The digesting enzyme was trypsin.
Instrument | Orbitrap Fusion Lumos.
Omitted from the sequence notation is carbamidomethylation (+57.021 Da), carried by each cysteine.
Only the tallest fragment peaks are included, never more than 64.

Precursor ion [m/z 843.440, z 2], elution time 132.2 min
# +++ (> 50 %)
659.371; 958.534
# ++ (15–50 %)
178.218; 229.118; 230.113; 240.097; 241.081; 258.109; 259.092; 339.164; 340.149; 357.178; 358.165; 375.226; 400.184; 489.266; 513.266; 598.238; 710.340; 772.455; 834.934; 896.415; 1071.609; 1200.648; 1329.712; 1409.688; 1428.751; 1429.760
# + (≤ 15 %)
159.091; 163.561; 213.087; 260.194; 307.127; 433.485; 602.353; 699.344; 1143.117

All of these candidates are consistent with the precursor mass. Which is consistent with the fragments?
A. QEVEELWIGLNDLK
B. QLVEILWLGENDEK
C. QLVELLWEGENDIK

A fits best.

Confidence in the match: 0.99
Assigned peaks: 260.19 = y2, 375.23 = y3, 489.27 = y4, 602.35 = y5, 659.37 = y6, 772.46 = y7, 958.53 = y8, 1071.61 = y9, 1200.65 = y10, 1329.71 = y11, 1428.75 = y12, 258.11 = b2, 357.18 = b3, 240.10 = b2-H2O, 241.08 = b2-NH3, 339.16 = b3-H2O, 340.15 = b3-NH3, 598.24 = b5-NH3, 710.34 = b6-H2O, 896.42 = b7-H2O, 230.11 = a2, 834.93 = parent-NH3^2, 229.12 = internal EV, 259.09 = internal EE, 400.18 = internal GLND, 159.09 = W immonium, 1429.76 = y12 M+1